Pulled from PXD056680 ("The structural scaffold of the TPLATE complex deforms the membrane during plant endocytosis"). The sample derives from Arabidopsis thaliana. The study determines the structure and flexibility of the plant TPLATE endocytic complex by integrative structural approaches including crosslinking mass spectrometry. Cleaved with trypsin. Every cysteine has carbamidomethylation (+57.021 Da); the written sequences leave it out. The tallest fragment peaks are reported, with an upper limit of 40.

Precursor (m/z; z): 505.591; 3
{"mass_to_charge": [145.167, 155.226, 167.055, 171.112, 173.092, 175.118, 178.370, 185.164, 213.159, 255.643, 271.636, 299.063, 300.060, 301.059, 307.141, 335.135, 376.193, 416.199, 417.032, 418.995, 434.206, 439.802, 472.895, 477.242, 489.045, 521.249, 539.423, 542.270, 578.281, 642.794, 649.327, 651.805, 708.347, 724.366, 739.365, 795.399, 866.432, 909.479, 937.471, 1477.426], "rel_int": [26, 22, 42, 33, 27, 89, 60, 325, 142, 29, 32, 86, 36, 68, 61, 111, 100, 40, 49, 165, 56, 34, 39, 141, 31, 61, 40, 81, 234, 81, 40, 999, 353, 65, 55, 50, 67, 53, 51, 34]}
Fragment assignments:
y1: 175.118
y3: 376.193
y4: 477.242
y5: 578.281
y6: 649.327
y10++: 521.249
y12++: 651.805
y13++: 708.347
b2: 213.159
b6: 724.366
b7: 795.399
b8: 866.432
b9: 937.471
y12-H2O++: 642.794
a2: 185.164
a9: 909.479
int(AT): 173.092
Top candidate: VLFNLDAAATTSNR with a sodium ion in place of a proton (+21.982 Da); the site is not settled (confidence 90%)